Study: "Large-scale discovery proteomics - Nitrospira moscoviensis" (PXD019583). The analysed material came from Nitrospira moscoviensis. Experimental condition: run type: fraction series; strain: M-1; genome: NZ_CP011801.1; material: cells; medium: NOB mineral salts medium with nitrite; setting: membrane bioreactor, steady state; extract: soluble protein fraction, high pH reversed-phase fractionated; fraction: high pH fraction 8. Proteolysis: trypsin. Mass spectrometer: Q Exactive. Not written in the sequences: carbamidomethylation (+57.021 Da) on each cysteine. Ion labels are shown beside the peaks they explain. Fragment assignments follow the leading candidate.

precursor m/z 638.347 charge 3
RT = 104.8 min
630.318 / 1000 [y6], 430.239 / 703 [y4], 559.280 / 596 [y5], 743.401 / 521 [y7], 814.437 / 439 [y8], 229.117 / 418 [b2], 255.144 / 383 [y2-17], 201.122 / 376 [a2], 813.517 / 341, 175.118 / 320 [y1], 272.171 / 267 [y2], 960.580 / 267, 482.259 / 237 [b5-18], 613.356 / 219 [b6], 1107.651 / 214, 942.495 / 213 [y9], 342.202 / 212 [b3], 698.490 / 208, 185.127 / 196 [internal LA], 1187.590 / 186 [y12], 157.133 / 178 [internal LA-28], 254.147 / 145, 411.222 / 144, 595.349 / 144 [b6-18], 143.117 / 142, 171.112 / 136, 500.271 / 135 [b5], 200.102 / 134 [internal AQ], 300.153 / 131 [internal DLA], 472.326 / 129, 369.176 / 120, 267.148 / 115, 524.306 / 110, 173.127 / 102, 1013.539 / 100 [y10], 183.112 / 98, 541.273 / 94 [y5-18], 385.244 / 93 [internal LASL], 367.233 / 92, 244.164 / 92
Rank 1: IDLASLLSSAQALAESAPR
Assignment confidence: high, 99%
Runners-up: none found
PTMs: none | Calculated mass: 1912.0266 Da | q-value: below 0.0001 | Protein: Nitrogen regulation protein B (NITMOv2_3971, A0A0K2GHC1)